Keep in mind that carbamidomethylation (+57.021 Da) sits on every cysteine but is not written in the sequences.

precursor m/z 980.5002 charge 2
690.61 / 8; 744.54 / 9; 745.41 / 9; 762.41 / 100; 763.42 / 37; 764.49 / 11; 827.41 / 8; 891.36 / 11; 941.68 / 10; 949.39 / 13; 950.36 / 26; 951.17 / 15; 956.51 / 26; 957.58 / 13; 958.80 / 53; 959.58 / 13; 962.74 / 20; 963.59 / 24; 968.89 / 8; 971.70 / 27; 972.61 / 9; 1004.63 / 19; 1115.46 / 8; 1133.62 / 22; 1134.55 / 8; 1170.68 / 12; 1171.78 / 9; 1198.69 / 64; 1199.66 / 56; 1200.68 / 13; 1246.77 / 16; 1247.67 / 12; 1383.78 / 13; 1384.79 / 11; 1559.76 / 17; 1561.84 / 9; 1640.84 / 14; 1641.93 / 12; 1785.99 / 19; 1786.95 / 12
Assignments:
ion	m/z
y6	762.41
y7	891.36
y8	1004.63
y9	1133.62
y10	1246.77
y11	1383.78
y14	1640.84
b7	827.41
b8	956.51
b10	1198.69
b13	1559.76
b15	1785.99
a10	1170.68
precursor-H2O^2	971.70
y6 isotope	763.42
b8 isotope	957.58
y9 isotope	1134.55
b10 isotope	1199.66
y10 isotope	1247.67
y11 isotope	1384.79
y14 isotope	1641.93
b15 isotope	1786.95
Plausible peptides: {"YRTGVHIELEPTYPER": "99%"}
Error: +0.4 ppm; Backbone bonds with an ion: 9 of 15; From protein: NUDIX hydrolase, conserved (Tb11.01.7290, Q381M2); Residues: 124-139; Organism: Trypanosoma brucei; Observed mass: 1958.986 Da

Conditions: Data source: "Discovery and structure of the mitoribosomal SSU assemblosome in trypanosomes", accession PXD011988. Organism(s): Trypanosoma brucei brucei TREU927. Sample conditions: strain: TREU927; material: affinity-purified mitoribosomal small subunit assembly intermediate. The enzyme used for digestion was trypsin. Note that the instrument was LTQ Orbitrap Elite. Fragments were measured at unit resolution, so match them within 0.5 m/z.